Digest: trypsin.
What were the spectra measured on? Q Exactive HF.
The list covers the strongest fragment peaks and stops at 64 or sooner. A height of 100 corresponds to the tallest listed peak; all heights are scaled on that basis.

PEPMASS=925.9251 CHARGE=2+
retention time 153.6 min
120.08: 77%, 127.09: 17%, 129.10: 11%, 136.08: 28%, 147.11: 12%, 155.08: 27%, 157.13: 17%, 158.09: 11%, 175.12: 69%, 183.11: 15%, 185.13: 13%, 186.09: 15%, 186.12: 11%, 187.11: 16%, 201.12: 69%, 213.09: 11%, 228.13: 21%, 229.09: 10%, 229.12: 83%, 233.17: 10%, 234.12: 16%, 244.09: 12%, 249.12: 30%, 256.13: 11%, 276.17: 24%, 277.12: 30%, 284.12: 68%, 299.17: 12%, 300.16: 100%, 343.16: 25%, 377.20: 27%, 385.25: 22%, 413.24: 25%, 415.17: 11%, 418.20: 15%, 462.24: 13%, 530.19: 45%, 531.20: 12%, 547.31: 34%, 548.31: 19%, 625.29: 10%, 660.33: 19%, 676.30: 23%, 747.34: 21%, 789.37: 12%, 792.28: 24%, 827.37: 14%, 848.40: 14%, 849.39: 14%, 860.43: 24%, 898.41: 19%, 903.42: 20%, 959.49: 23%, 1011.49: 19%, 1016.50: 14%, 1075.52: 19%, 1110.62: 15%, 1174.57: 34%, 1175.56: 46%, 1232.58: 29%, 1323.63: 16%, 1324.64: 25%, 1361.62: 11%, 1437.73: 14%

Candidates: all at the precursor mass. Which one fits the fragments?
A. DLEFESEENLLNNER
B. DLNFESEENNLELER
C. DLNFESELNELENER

C

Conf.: 0.99
Interpreted peaks:
| m/z | ion |
|---|---|
| 120.08 | immonium F |
| 158.09 | y(1)-NH3 |
| 175.12 | y(1) |
| 201.12 | a(2) |
| 229.12 | b(2) |
| 343.16 | b(3) |
| 418.20 | y(3) |
| 660.33 | y(5) |
| 789.37 | y(6) |
| 903.42 | y(7) |
| 1016.50 | y(8) |
| 1232.58 | y(10) |
| 1361.62 | y(11) |